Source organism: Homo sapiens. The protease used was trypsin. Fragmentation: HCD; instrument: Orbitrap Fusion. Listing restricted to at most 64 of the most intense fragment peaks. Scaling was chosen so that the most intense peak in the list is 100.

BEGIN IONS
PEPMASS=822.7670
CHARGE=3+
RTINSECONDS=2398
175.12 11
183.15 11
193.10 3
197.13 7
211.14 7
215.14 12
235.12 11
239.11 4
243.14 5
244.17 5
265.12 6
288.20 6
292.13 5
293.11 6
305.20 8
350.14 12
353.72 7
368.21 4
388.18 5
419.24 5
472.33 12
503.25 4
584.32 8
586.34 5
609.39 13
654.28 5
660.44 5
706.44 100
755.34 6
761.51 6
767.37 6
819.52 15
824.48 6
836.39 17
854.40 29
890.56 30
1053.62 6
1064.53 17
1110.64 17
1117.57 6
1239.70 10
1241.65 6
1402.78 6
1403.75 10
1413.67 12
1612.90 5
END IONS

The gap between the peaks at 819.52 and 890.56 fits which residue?
The distance between the peaks is 71.04, which fits the residue mass of alanine (A), 71.04.

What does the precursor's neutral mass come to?
The calculation (m/z − 1.00728) × 3 returns 2465.279 Da.

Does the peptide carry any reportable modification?
Modifications to report: none.

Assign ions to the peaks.
y1: 175.12
int(PI-CO): 183.15
int(VP): 197.13
int(PI): 211.14
int(PH): 235.12
int(TH): 239.11
int(YE-CO): 265.12
y2: 288.20
int(GYA): 292.13
int(YE): 293.11
y5 2+: 305.20
int(YEG): 350.14
y6 2+: 353.72
int(ALPH): 419.24
y4: 472.33
int(PIYE): 503.25
y5: 609.39
b7: 654.28
y6: 706.44
b8: 755.34
y7: 819.52
b9-H2O: 836.39
b9: 854.40
y8: 890.56
y9: 1053.62
b11: 1064.53
y10: 1110.64
y11: 1239.70
b14: 1413.67
y14: 1612.90

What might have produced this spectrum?
SGDGVTHTVPIYEGYALPHAILR (confident)

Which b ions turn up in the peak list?
b7, b8, b9, b11 and b14.

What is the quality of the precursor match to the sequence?
That is an error of +3.6 ppm, since the calculated m/z is 822.7640.

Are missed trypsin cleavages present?
None were missed.

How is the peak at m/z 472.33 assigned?
The identity of the m/z 472.33 peak is y4: the last 4 residues (AILR), charge 1+.